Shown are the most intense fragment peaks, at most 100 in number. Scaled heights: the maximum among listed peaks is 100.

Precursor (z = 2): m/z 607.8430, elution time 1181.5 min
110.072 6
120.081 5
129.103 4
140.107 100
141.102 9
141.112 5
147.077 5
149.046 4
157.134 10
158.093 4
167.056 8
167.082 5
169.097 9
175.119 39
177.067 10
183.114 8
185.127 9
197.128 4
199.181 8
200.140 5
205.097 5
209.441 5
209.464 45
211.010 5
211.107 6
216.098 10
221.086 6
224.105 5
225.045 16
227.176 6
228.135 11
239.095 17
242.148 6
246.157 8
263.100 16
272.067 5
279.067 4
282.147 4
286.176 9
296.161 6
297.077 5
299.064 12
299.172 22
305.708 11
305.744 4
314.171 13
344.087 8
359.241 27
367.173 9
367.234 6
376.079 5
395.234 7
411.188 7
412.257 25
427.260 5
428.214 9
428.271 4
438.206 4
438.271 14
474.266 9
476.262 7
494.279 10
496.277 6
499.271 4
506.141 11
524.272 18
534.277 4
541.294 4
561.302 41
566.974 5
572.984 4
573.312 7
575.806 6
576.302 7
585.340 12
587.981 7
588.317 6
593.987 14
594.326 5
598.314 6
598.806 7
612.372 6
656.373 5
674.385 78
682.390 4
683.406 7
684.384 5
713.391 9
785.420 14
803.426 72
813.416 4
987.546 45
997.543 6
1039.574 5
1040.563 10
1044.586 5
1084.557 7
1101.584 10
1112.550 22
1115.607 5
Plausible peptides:
* INK(prop)ELSDLAR, 0.90
PTMs: propionylation on K3
Formula: C52H91N15O18
Calculated mass: 1213.6667 Da
Error: +3.9 ppm
Bonds covered: 9 of 9
Source protein: Ubiquitin-conjugating enzyme E2 D3 (UBE2D3, P61077)
Protein positions: 6-15
Protein's organism: Homo sapiens
Order taken from the database: none
What each peak is:
175.119: y1+
246.157: y2+
359.241: y3+
474.266: y4+
561.302: y5+
674.385: y6+
803.426: y7+
987.546: y8+
494.279: y8++
1101.584: y9+
228.135: b2+
412.257: b3+
541.294: b4+
1040.563: b9+
158.093: y1-NH3+
656.373: y6-H2O+
785.420: y7-H2O+
1084.557: y9-NH3+
211.107: b2-NH3+
395.234: b3-NH3+
524.272: b4-NH3+
476.262: b8-H2O++
200.140: a2+
428.214: int NK(prop)E

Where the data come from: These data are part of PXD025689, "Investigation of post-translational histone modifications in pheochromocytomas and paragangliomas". The sample comes from Homo sapiens. Experimental condition: extract: histone enrichment, propionylation and phenyl isocyanate derivatisation. The proteins were cleaved with trypsin. Instrument: Q Exactive HF.